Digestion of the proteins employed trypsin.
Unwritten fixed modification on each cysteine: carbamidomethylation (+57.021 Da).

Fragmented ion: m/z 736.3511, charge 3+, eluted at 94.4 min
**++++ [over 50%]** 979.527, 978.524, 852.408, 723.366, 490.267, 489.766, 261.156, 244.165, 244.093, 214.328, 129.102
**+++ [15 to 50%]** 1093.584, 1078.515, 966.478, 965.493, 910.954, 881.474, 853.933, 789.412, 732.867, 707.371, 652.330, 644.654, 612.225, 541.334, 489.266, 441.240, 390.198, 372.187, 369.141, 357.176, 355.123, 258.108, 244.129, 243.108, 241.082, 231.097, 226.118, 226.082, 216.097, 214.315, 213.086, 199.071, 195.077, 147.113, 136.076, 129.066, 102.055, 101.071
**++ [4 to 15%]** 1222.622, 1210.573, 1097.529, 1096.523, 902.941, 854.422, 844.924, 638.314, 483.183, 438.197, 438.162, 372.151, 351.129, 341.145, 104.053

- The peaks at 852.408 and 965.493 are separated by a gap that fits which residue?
  The gap equals 113.085 and corresponds to leucine or isoleucine (L/I), which has a residue mass of 113.084.

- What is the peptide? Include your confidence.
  {"EEQNELNQEKIEAYVENK": "99%"}

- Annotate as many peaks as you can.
  y1 at 147.113; y2 at 261.156; y3 at 390.198; y4 at 489.266; y5 at 652.330; y6 at 723.366; y7 at 852.408; y8 at 965.493; y9 at 1093.584; y10 at 1222.622; y12^2 at 732.867; y13^2 at 789.412; y14^2 at 853.933; y15^2 at 910.954; y1-18 at 129.102; y2-17 at 244.129; y3-18 at 372.187; y14-18^2 at 844.924; y16-17^2 at 966.478; b2-18 at 241.082; b3-18 at 369.141; b4-18 at 483.183; b5-18 at 612.225; a1 at 102.055; a2 at 231.097; internal EQN at 372.151; Imm-Q at 101.071; Imm-Y at 136.076
Likely also present: NELGIEHTTTMPPENPSLPK/3 at m/z 735.70, with b2 at 244.093; y2 at 244.165; b3 at 357.176; y5 at 541.334; y8 at 881.474; y9 at 978.524; b10 at 1096.523